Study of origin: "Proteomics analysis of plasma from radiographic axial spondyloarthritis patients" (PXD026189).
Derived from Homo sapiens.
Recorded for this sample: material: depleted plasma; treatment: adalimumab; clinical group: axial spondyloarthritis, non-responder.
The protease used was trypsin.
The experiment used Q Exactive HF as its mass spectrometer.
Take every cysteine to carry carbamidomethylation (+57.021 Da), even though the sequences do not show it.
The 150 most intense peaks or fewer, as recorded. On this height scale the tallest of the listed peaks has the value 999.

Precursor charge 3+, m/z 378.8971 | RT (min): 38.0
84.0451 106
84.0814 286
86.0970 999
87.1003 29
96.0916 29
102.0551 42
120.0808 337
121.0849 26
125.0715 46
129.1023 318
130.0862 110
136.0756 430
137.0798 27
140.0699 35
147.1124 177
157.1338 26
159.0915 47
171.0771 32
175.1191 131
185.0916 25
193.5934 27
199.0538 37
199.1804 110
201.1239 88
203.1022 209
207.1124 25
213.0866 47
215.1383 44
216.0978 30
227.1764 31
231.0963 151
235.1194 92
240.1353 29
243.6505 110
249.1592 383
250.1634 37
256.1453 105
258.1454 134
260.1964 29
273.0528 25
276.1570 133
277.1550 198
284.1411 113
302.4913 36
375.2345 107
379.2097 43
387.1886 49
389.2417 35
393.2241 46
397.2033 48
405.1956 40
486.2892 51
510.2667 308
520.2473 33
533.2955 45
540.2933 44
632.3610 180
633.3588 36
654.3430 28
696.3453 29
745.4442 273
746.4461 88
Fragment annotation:
147.1124	y1
276.1570	y2
405.1956	y3
203.1022	y3^2
533.2955	y4
632.3610	y5
745.4442	y6
277.1550	b2
129.1023	y1-H2O
130.0862	y1-NH3
258.1454	y2-H2O
387.1886	y3-H2O
249.1592	a2
199.1804	internal LL-CO
227.1764	internal LL
84.0451	imm. E-H2O
84.0814	imm. K-NH3
86.0970	imm. L/I
102.0551	imm. E
136.0756	imm. Y
87.1003	imm. L/I M+1
137.0798	imm. Y M+1
250.1634	a2 M+1
633.3588	y5 M+1
746.4461	y6 M+1
ID: IYLLVKEEK
Confidence: very high
Modified residues: none; Elemental formula: C54H91N11O15; Theoretical neutral mass: 1133.6696 Da; Mass error: -0.1 ppm; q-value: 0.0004; Species: Homo sapiens; Neutral mass: 1133.669 Da; Residues whose order the peaks leave open: I1-Y2